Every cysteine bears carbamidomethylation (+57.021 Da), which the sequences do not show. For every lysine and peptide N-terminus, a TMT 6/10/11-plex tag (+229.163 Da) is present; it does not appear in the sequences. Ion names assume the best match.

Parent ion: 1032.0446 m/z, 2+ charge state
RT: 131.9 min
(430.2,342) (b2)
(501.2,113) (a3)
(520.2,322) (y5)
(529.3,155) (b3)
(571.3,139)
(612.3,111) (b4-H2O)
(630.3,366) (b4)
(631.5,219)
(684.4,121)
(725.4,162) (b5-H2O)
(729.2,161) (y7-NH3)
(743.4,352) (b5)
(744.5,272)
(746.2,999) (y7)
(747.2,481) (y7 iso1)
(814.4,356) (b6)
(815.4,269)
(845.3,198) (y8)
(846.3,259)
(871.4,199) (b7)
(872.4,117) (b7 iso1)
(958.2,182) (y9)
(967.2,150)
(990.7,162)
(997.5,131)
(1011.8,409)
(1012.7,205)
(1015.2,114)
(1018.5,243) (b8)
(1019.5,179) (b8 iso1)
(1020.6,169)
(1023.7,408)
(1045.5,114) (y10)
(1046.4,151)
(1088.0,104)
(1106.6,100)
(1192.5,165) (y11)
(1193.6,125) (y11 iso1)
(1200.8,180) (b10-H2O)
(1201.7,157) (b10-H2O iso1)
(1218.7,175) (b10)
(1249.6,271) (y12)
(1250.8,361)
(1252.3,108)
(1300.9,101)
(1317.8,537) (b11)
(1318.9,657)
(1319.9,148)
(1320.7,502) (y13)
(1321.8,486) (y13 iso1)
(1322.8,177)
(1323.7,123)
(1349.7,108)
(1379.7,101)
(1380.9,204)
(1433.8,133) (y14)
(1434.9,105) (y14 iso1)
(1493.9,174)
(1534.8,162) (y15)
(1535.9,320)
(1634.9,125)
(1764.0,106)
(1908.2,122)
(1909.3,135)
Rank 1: AEVTIAGFSLVPEGAGCR (0.99)
Modified residues: only the fixed ones | Monoisotopic mass: 2062.0720 Da | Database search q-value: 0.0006 | Protein: START domain-containing protein (PAPYR_6542, A0ABQ8UKN4) | Location: 140-157 | Species: Paratrimastix pyriformis | Precursor neutral mass: 2062.075 Da | Residues whose order the peaks leave open: A1-E2, P12-E13, G14-R18

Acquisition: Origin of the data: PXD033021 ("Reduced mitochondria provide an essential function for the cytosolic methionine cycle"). Biological source: Paratrimastix pyriformis. Sample conditions: material: cells; tmt channels: differential centrifugation subcellular fractions (LOPIT). Protease used: trypsin. Spectra from Orbitrap Fusion, fragmentation method CID. Fragment m/z values are accurate only to about 0.5.